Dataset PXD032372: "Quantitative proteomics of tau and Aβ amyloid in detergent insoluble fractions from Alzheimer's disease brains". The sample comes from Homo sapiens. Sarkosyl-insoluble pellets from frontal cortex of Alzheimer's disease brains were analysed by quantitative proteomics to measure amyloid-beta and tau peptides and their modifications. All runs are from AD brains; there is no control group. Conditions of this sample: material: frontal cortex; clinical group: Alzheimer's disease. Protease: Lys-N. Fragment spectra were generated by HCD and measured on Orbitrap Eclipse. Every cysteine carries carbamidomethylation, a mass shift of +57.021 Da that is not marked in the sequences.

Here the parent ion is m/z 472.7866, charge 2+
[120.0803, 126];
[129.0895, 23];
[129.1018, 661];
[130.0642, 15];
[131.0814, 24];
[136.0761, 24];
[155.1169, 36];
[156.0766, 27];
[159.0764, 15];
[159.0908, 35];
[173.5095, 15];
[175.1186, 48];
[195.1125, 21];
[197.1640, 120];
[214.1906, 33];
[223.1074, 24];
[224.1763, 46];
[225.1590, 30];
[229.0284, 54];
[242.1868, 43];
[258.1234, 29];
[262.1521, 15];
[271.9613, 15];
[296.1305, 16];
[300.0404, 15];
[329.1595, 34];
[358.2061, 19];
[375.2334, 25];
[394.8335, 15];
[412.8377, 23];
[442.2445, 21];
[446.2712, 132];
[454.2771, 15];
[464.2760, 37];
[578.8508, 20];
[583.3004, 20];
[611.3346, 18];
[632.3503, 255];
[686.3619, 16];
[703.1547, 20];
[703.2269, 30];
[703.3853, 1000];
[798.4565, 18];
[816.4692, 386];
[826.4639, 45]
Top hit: KIAWALSR
Certainty: 99%
Formula: C44H73N13O10
Monoisotopic mass: 943.5603 Da
Error: -1.8 ppm
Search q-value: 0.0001
Taxon: Homo sapiens
Identified fragments: imm. W 159.0908, y1 175.1186, a2 214.1906, b2-H2O 224.1763, b2-NH3 225.1590, b2 242.1868, internal-AW 258.1234, y2 262.1521, internal-AWA 329.1595, y3-NH3 358.2061, y3 375.2334, internal-IAWA 442.2445, y4 446.2712, precursor-NH3++ 464.2760, y5 632.3503, y6-NH3 686.3619, y6 703.3853, y7-H2O 798.4565, y7 816.4692